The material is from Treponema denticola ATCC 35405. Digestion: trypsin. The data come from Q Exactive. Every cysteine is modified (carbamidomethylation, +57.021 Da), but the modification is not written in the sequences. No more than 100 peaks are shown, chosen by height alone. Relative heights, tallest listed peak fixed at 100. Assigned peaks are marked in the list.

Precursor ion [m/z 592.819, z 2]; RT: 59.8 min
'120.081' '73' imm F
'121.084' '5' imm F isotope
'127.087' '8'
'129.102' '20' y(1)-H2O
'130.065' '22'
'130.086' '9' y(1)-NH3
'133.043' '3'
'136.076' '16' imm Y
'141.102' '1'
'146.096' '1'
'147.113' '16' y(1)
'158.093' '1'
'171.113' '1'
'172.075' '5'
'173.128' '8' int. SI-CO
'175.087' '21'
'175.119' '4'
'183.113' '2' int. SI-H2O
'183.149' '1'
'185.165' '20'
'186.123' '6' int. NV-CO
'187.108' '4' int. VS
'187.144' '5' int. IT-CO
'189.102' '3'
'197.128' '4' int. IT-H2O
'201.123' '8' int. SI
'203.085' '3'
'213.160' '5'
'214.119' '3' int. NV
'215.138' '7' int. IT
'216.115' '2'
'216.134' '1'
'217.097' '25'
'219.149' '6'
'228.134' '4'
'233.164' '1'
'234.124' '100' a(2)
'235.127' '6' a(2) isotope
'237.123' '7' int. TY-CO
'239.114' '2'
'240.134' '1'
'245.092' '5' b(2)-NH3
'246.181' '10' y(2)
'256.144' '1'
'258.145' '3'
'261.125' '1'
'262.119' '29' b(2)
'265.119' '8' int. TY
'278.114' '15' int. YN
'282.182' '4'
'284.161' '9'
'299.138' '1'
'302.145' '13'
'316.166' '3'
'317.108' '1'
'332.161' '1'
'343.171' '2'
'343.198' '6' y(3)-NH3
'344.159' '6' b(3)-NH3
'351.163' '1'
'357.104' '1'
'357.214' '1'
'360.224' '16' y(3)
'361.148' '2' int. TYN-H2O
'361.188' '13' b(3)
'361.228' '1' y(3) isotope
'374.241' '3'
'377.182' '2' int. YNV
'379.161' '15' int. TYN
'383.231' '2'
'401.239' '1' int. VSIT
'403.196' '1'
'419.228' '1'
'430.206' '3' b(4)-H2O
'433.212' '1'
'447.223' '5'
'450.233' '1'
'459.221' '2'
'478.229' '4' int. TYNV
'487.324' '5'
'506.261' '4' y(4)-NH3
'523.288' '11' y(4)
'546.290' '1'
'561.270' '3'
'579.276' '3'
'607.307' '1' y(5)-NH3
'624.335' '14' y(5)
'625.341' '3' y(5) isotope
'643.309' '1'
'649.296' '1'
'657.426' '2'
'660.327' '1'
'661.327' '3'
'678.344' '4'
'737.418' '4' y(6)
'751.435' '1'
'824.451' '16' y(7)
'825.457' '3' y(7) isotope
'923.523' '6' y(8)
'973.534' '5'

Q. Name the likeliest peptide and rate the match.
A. NFVSITYNVK
Est. probability: 99%
Apparently also in the isolation window: IVSNDGILNLK [z=2] - b(2) 213.160, y(3) 374.241, y(4) 487.324, y(6) 657.426, y(9) 973.534